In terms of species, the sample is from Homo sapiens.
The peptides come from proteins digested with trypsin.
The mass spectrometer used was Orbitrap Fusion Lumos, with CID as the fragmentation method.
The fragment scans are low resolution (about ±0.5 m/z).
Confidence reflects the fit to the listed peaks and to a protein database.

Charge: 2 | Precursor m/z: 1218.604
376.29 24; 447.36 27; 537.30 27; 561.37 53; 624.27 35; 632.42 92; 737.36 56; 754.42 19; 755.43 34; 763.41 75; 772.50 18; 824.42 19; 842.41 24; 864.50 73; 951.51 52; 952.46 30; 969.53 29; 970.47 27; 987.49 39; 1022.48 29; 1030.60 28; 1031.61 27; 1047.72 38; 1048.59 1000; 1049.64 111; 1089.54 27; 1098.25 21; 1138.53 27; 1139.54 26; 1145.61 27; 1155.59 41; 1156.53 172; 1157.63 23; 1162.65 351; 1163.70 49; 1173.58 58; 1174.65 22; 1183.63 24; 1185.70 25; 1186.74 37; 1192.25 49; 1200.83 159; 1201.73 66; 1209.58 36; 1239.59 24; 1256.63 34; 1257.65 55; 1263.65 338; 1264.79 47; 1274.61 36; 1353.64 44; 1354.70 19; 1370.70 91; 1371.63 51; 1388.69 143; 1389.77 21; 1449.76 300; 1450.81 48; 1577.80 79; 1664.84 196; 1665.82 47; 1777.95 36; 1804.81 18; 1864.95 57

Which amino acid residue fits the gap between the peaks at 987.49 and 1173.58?
A difference of 186.09 is observed; it matches tryptophan (W), residue mass 186.08.

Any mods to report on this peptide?
Affirmative: a TMT 6/10/11-plex tag on K20.

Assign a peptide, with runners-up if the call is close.
QLNSESLSQWTNPSTMANAK(+229.16)
Estimated confidence: 0.99
Not ruled out: none found

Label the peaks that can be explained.
376.29 → y1
447.36 → y2
561.37 → y3
632.42 → y4
763.41 → y5
864.50 → y6
951.51 → y7
1048.59 → y8
1162.65 → y9
1263.65 → y10
1449.76 → y11
1577.80 → y12
1664.84 → y13
1777.95 → y14
1864.95 → y15
1098.25 → y18 2+
772.50 → b7
987.49 → b9
1173.58 → b10
1274.61 → b11
1388.69 → b12
1804.81 → b16
1030.60 → y8-H2O
754.42 → b7-H2O
755.43 → b7-NH3
842.41 → b8-NH3
969.53 → b9-H2O
1155.59 → b10-H2O
1156.53 → b10-NH3
1256.63 → b11-H2O
1257.65 → b11-NH3
1370.70 → b12-H2O
1209.58 → precursor-H2O 2+
952.46 → y7 isotope
1049.64 → y8 isotope
1157.63 → b10-NH3 isotope
1163.70 → y9 isotope
1174.65 → b10 isotope
1264.79 → y10 isotope
1389.77 → b12 isotope
1450.81 → y11 isotope
1665.82 → y13 isotope

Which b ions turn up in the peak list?
b7, b9, b10, b11, b12 and b16.

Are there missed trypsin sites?
No missed cleavages.